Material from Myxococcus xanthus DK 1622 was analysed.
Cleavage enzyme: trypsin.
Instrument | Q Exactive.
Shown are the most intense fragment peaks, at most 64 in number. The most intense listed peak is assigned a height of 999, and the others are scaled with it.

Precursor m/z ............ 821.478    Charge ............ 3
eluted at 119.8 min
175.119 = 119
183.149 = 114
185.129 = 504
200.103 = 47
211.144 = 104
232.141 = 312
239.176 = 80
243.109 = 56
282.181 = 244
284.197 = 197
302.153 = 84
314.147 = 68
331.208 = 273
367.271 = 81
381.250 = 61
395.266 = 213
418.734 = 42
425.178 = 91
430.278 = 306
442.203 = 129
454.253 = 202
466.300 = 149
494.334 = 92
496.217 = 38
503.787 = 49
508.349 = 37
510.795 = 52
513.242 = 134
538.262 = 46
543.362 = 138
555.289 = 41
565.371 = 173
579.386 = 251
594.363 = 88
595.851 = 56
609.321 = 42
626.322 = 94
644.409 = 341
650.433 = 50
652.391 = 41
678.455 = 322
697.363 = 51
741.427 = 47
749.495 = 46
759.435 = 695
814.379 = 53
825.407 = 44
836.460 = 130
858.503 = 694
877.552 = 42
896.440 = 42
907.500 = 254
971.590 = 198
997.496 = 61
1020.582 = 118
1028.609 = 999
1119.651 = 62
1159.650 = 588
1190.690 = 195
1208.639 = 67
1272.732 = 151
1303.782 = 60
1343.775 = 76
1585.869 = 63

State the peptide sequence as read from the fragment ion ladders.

With a charge of 3+, the precursor at m/z 821.478 amounts to 2461.412 Da as a neutral molecule.

The y series is read from the C-terminus and starts from water plus a proton (19.018):
y1 175.119: +156.101 = R
y2 232.141: +57.022 = G
y3 331.208: +99.067 = V
y4 430.278: +99.070 = V
y5 543.362: +113.084 = L/I
y6 644.409: +101.047 = T
y7 759.435: +115.026 = D
y8 858.503: +99.068 = V
y9 971.590: +113.087 = L/I
y10 1028.609: +57.019 = G
y11 1159.650: +131.041 = M
y12 1272.732: +113.082 = L/I
y13 1343.775: +71.043 = A
y? 1585.869: +242.094 = a gap consistent with N + Q
The gap from the last y ion to the whole peptide (MH+) is 876.55, which corresponds to residues left unassigned

The b ladder begins at 1.007 (a proton) and is read from the N-terminus:
b2 185.129: +184.122 = a gap consistent with A + L/I
b3 284.197: +99.068 = V
b4 381.250: +97.053 = P
b5 494.334: +113.084 = L/I
b6 565.371: +71.037 = A
b7 678.455: +113.084 = L/I
b8 749.495: +71.040 = A
b9 877.552: +128.057 = Q
b? 1119.651: +242.099 = a gap consistent with N + Q
b? 1190.690: +71.039 = A
b? 1303.782: +113.092 = L/I

Result: [gap 184.122]VPLALAQ[gap 242.099]ALMGLVDTLVVGR, incomplete where a mass is shown. Read L as L or I.

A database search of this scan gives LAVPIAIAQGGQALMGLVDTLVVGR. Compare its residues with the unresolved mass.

184.122 Da is LA, whose residues add up to 184.121.
242.099 Da is GGQ, whose residues add up to 242.102.
Peptide mass: 2461.409 Da (calculated).

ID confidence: 99%
Labelled peaks: 1028.609 [y10] | 759.435 [y7] | 858.503 [y8] | 1159.650 [y11] | 185.129 [b2] | 644.409 [y6] | 678.455 [b7] | 232.141 [y2] | 430.278 [y4] | 331.208 [y3] | 282.181 [PIA internal] | 395.266 [PIAI internal] | 971.590 [y9] | 284.197 [b3] | 1190.690 [b13] | 565.371 [b6] | 1272.732 [y12] | 466.300 [PIAIA internal] | 543.362 [y5] | 175.119 [y1] | 183.149 [PI-CO internal] | 211.144 [PI internal] | 494.334 [b5] | 594.363 [PIAIAQ internal] | 302.153 [LMG internal] | 1343.775 [y13] | 314.147 [AQGG internal] | 1585.869 [y16] | 1119.651 [b12] | 381.250 [b4] | 1303.782 [b14] | 243.109 [QGG internal] | 741.427 [y7-H2O] | 200.103 [AQ internal] | 749.495 [b8] | 877.552 [b9]